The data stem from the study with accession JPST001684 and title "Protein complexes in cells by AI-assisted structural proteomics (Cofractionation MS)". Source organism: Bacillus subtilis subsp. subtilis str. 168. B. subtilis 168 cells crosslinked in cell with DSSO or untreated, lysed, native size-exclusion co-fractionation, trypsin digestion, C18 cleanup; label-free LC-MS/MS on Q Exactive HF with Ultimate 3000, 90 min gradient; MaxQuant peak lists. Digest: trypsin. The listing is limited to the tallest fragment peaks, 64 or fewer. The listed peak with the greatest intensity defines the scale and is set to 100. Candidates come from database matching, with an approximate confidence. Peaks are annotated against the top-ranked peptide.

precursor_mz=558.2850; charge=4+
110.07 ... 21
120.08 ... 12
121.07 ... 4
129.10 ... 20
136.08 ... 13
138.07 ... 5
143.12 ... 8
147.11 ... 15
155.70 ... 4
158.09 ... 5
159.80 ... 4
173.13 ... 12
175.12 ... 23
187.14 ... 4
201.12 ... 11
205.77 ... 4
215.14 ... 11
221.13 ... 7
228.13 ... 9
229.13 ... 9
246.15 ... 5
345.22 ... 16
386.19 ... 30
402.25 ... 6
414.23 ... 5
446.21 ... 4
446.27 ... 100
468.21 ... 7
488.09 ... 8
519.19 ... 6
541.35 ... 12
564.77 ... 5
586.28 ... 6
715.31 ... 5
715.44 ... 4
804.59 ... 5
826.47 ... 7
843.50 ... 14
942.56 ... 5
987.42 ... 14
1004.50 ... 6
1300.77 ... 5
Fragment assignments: imm(H) (110.07) | imm(F) (120.08) | y1-NH3 (158.09) | int TV-CO (173.13) | y1 (175.12) | int LT-CO (187.14) | int TV (201.12) | int LT (215.14) | a2 (221.13) | y2-NH3 (229.13) | y2 (246.15) | y3 (345.22) | b3 (386.19) | y4 (446.27) | y5-H2O (541.35) | b8 (987.42)
Suggested sequence: TFHPDM(+15.99)EIKVEDNVLTVAR
Confidence: 0.90
Mass error: +0.4 ppm
Intensity explained: 61%
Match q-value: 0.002
Precursor neutral mass: 2229.111 Da
Residues the ladder does not order: T1-H3, P4-I8, K9-L15